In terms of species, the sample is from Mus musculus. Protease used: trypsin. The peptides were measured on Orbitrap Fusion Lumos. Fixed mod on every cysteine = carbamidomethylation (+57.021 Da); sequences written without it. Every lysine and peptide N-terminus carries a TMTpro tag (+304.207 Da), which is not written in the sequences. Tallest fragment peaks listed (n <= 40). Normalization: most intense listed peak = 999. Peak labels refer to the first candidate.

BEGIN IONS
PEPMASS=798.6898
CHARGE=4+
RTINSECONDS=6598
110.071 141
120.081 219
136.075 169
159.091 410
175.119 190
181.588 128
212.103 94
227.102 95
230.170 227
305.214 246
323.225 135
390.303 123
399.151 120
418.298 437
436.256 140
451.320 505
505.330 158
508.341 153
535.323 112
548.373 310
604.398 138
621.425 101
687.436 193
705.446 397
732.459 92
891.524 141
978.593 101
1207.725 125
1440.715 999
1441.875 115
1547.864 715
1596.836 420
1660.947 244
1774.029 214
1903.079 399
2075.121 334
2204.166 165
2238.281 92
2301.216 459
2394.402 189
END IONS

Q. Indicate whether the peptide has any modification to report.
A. Nope.

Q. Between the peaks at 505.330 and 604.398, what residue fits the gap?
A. A gap of 99.068 fits valine (V), residue mass 99.068.

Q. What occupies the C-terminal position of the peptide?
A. It is arginine (R).

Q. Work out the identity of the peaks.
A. 175.119 [y1 +R], 1207.725 [y12], 1547.864 [y15 +PNE], 1660.947 [y16 +L], 1774.029 [y17 +L], 1903.079 [y18 +E], 2075.121 [y20 +GD], 2204.166 [y21 +E], 2301.216 [y22 +P], 418.298 [b1 +L], 505.330 [b2 +S], 604.398 [b3 +V], 705.446 [b4 +T], 891.524 [b5 +W], 687.436 [b4-H2O], 390.303 [a1], 212.103 [internal-PN], 227.102 [internal-PE], 399.151 [internal-PEGD], 159.091 [W immonium], 305.214 [intact tag]

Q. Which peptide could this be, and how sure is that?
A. LSVTWPEGDELLPNEVRPAGTPIGALR
Estimated probability: 0.99

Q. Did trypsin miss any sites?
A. No missed cleavages.